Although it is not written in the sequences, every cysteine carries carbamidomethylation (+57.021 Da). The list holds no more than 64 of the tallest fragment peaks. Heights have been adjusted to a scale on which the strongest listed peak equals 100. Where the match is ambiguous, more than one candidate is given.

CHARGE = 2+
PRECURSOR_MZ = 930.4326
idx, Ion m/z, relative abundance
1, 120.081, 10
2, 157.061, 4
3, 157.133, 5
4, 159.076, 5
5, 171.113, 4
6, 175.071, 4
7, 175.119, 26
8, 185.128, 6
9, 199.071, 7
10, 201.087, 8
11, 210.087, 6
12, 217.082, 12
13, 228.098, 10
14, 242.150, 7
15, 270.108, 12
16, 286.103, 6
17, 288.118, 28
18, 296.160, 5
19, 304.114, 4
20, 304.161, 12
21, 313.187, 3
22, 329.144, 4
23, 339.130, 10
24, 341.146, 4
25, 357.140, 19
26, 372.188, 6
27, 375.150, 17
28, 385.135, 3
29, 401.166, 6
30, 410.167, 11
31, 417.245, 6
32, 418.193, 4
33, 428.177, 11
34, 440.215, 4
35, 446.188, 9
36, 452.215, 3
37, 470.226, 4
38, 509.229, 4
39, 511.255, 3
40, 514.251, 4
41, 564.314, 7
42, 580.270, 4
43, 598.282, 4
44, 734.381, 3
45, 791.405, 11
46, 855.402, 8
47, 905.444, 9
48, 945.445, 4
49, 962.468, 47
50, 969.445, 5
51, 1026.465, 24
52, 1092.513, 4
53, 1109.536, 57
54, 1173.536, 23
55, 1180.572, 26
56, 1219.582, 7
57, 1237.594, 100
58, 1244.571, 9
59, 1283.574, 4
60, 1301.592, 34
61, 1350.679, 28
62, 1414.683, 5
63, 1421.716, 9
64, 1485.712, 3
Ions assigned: 175.119 -> y1 +R, 304.161 -> y2 +E, 417.245 -> y3 +I, 564.314 -> y4 +F, 855.402 -> y7 +GSM[Oxidation], 969.445 -> y8 +N, 1026.465 -> y9 +G, 1173.536 -> y10 +F, 1244.571 -> y11 +A, 1301.592 -> y12 +G, 1414.683 -> y13 +L, 1485.712 -> y14 +A, 159.076 -> b2 +AS, 375.150 -> b4 +SE, 446.188 -> b5 +A, 734.381 -> y6-CH4SO, 791.405 -> y7-CH4SO, 905.444 -> y8-CH4SO, 962.468 -> y9-CH4SO, 1109.536 -> y10-CH4SO, 1180.572 -> y11-CH4SO, 1237.594 -> y12-CH4SO, 1283.574 -> y12-H2O, 1350.679 -> y13-CH4SO, 1421.716 -> y14-CH4SO, 228.098 -> b3-H2O, 357.140 -> b4-H2O, 428.177 -> b5-H2O, 598.282 -> b7-H2O, 418.193 -> a5, 242.150 -> int. ALG, 270.108 -> int. SEA-H2O, 286.103 -> int. SSE-H2O, 288.118 -> int. SEA, 304.114 -> int. SSE, 313.187 -> int. ALGA, 120.081 -> imm F
Match: ASSEALGAFGNGSM[Oxidation]FIER
Reliability: secure
Error: -0.7 ppm; Cleavages seen: 13 of 17; Residues whose order the peaks leave open: A1-S2, S3-E4, G12-M14

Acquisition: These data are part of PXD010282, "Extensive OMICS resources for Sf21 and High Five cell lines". The study's record names Spodoptera frugiperda and Trichoplusia ni. Recorded for this sample: strain: Sf21; material: cells; extract: tryptic peptides, high pH reversed-phase prefractionated; method: MaxQuant Andromeda peak list, HCD FTMS. Proteins were digested with trypsin. Multiply charged fragments may be listed at their singly charged m/z, since the data were charge-deconvoluted.